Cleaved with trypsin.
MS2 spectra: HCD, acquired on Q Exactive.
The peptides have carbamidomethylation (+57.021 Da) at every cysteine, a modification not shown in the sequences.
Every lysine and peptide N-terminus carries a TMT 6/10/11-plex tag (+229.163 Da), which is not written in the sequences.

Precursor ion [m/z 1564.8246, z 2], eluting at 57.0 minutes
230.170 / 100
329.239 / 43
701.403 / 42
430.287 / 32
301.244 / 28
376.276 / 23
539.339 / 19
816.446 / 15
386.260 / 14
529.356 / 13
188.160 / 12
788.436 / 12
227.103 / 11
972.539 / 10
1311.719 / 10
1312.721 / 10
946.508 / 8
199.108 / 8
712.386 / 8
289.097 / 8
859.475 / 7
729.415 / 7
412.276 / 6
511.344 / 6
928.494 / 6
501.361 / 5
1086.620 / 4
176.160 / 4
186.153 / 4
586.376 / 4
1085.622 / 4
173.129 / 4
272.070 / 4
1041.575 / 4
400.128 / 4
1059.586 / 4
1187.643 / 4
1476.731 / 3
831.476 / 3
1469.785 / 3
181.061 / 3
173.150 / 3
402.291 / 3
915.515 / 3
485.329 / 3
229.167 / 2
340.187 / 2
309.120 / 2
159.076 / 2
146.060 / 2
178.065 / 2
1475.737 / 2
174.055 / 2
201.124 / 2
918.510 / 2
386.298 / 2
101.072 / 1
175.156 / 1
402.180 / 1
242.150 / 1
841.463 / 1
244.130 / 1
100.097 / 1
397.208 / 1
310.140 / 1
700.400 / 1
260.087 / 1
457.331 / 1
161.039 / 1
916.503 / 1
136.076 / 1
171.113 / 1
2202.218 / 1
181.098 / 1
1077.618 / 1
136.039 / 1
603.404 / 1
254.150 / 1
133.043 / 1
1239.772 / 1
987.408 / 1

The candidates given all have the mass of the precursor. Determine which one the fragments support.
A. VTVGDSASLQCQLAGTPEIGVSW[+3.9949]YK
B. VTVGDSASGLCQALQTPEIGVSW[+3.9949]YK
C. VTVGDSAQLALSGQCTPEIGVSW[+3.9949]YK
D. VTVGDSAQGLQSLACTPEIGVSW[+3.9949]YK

Option A. Matched b and y ions per candidate: 20 for A, 17 for B, 15 for C and 15 for D.

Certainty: fairly high
Assigned peaks: 101.07 (imm. Q), 133.04 (imm. C(cam)), 136.08 (imm. Y), 159.08 (internal SA), 171.11 (internal IG), 173.13 (internal TV-CO), 181.10 (internal TP-H2O), 199.11 (internal TP), 201.12 (internal TV), 227.10 (internal PE), 230.17 (cleaved tag), 242.15 (internal LQ), 244.13 (internal GVS), 260.09 (internal GDS), 289.10 (internal QC), 301.24 (a1), 329.24 (b1), 340.19 (internal PEI), 376.28 (y1), 397.21 (internal PEIG), 402.18 (internal LQC), 402.29 (a2), 412.28 (b2-H2O), 430.29 (b2), 501.36 (a3), 511.34 (b3-H2O), 529.36 (b3), 539.34 (y2), 586.38 (b4), 701.40 (b5), 712.39 (y3-NH3), 729.42 (y3), 788.44 (b6), 816.45 (y4), 831.48 (a7), 841.46 (b7-H2O), 859.48 (b7), 915.52 (y5), 918.51 (a8), 928.49 (b8-H2O), 946.51 (b8), 972.54 (y6), 1041.58 (b9-H2O), 1059.59 (b9), 1085.62 (y7), 1086.62 (y7 isotope), 1187.64 (b10), 1311.72 (y9), 1312.72 (y9 isotope), 1469.79 (y11), 1475.74 (b12)